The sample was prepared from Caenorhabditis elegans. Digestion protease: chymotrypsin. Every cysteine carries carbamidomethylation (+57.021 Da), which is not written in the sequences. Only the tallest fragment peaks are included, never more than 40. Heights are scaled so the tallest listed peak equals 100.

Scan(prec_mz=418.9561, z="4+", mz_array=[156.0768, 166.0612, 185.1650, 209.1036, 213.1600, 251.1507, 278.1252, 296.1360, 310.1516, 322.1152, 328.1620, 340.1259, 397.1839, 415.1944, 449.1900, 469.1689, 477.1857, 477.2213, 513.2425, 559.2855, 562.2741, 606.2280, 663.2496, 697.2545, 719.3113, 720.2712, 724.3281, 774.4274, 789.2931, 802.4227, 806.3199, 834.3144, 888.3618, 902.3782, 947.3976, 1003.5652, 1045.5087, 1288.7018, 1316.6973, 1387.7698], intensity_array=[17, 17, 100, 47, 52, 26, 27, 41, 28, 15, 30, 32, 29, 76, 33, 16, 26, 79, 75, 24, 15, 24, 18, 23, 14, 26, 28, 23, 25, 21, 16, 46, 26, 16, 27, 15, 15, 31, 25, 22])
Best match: LVIHSDHEGGNVSAHT, probability 90%
PTMs: none | Calculated monoisotopic mass: 1671.7965 Da | Error: -0.7 ppm | Matched intensity: 43% | Bonds covered: 5 of 15 | Taxon: Caenorhabditis elegans | Precursor neutral mass: 1671.795 Da | Termini: one end was not made by the enzyme | Residues whose order the peaks leave open: L1-V2, I3-H7, E8-G10, N11-V12, A14-T16
Identified fragments:
m/z 328.1620: y3
m/z 415.1944: y4
m/z 213.1600: b2
m/z 802.4227: b7
m/z 1045.5087: b10
m/z 310.1516: y3-H2O
m/z 397.1839: y4-H2O
m/z 185.1650: a2
m/z 774.4274: a7
m/z 278.1252: int. SAH-H2O
m/z 296.1360: int. SAH
m/z 322.1152: int. HSD-H2O
m/z 340.1259: int. HSD
m/z 469.1689: int. SDHE
m/z 477.1857: int. HSDH